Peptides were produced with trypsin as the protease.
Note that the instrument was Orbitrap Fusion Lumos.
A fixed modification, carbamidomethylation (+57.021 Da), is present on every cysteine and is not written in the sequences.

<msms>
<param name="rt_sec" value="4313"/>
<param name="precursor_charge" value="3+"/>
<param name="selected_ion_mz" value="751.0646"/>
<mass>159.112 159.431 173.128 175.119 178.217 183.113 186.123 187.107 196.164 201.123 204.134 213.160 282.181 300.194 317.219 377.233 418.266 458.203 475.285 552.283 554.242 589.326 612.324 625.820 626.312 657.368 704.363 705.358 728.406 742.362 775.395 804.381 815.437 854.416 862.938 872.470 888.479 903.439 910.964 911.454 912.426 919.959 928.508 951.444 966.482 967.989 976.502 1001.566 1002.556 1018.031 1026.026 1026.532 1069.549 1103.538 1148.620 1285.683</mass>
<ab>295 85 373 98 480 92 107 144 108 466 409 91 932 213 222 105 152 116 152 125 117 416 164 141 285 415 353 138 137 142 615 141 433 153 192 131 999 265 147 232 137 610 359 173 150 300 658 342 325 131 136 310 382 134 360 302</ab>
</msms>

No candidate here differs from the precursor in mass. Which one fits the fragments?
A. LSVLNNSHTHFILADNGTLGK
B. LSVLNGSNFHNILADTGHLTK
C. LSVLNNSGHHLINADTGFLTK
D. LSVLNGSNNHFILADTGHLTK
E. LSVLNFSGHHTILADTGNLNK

A, that is, LSVLNNSHTHFILADNGTLGK. The number of matched b and y ions is 25 for A, 7 for B, 10 for C, 7 for D and 7 for E.

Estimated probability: 99%
Interpreted peaks:
- y2, 204.13
- y3, 317.22
- y3^2, 159.11
- y4, 418.27
- y5, 475.29
- y6, 589.33
- y7, 704.36
- y8, 775.40
- y9, 888.48
- y10, 1001.57
- y11, 1148.62
- y12, 1285.68
- y16^2, 862.94
- y17^2, 919.96
- y18^2, 976.50
- y19^2, 1026.03
- y20^2, 1069.55
- b2, 201.12
- b3, 300.19
- b7, 728.41
- b9, 966.48
- b10, 1103.54
- b10^2, 552.28
- b11^2, 625.82
- b18^2, 967.99
- y2-H2O, 186.12
- y2-NH3, 187.11
- y16-NH3^2, 854.42
- y17-H2O^2, 910.96
- y17-NH3^2, 911.45
- b2-H2O, 183.11
- b3-H2O, 282.18
- a2, 173.13
- VL internal, 213.16
- y19^2+i, 1026.53